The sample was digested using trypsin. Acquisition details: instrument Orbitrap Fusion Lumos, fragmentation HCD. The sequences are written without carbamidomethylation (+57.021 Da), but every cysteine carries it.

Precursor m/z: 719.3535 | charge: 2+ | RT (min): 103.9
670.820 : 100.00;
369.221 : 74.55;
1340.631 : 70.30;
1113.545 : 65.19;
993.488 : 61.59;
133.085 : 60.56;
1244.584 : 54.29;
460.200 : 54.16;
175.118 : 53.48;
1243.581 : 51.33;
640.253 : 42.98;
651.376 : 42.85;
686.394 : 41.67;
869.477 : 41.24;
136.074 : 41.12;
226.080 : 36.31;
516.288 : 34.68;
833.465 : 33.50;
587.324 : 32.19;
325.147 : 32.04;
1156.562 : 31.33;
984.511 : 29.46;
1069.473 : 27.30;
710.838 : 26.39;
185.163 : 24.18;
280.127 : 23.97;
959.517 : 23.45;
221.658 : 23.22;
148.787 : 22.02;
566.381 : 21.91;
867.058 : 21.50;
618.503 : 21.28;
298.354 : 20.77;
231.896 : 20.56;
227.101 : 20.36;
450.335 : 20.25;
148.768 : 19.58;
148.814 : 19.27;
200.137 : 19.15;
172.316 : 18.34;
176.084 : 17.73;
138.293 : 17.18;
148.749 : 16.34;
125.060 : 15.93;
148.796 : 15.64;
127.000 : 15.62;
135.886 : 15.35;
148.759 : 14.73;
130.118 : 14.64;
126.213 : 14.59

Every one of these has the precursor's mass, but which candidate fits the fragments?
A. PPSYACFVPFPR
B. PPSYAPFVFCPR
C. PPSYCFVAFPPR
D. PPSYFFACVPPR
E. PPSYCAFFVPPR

(C)
Counting the matched b and y ions gives 7 for A, 6 for B, 11 for C, 8 for D and 9 for E.

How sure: secure
Identified fragments: {"y1": 175.118, "y3": 369.221, "y4": 516.288, "y5": 587.324, "y6": 686.394, "y7": 833.465, "y8": 993.488, "y10": 1243.581, "y11": 1340.631, "y11 2+": 670.820, "b9": 1069.473, "precursor-NH3 2+": 710.838, "Imm-Y": 136.074, "y10 13C": 1244.584}